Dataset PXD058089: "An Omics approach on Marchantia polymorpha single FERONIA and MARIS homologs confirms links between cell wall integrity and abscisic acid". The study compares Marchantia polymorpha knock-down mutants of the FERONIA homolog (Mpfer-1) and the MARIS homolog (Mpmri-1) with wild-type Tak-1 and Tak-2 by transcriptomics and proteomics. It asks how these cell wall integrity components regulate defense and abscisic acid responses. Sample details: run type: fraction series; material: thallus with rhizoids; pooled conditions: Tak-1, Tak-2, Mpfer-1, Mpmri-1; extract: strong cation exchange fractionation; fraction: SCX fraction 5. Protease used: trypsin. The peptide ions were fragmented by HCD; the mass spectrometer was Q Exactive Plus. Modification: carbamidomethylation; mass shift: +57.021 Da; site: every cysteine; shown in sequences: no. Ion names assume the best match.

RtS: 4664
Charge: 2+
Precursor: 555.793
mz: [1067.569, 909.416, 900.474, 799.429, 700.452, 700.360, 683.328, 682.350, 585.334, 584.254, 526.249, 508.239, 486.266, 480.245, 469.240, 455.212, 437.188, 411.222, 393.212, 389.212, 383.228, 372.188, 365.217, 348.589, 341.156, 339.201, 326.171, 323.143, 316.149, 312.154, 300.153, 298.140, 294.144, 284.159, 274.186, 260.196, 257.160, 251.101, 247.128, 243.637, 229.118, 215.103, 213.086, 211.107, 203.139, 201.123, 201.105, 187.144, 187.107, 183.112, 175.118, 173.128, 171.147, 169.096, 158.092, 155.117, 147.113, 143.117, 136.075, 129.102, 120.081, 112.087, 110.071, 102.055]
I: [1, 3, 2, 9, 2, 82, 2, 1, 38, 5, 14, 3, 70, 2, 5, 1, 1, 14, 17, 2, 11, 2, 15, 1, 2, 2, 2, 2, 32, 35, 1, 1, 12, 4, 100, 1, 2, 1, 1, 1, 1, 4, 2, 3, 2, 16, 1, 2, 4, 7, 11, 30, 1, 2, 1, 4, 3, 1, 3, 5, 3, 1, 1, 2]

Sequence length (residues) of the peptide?
A total of 10 residues.

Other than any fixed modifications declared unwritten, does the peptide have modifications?
Yes, modified as follows: cyclisation to pyroglutamate on the N-terminus.

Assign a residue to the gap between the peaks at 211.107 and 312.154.
The observed gap, 101.047, agrees with the residue mass of threonine (T), 101.048.

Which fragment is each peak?
imm(R-17) (112.09) | y1-17 (158.09) | int(VT-28) (173.13) | y1 (175.12) | a2 (183.11) | int(VD-28) (187.11) | int(VT) (201.12) | b2 (211.11) | int(PD) (213.09) | int(VD) (215.10) | y2-17 (257.16) | y2 (274.19) | a3 (284.16) | b3-18 (294.14) | int(TVD-18) (298.14) | b3 (312.15) | int(TVD) (316.15) | y3-17 (372.19) | a4 (383.23) | y3 (389.21) | b4-18 (393.21) | b4 (411.22) | y4-17 (469.24) | y4 (486.27) | b5-18 (508.24) | b5 (526.25) | y5 (585.33) | y6-18 (682.35) | y6-17 (683.33) | y6 (700.36) | y7 (799.43) | y8 (900.47)

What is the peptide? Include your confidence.
(pyro)-QVTVDVPDVR
Reliability: 0.99

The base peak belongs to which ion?
m/z 274.186 is identified as y2, representing the last 2 residues (VR), charge 1+.

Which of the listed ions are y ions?
y1, y2, y3, y4, y5, y6, y7 and y8.

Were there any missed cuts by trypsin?
No missed cleavages.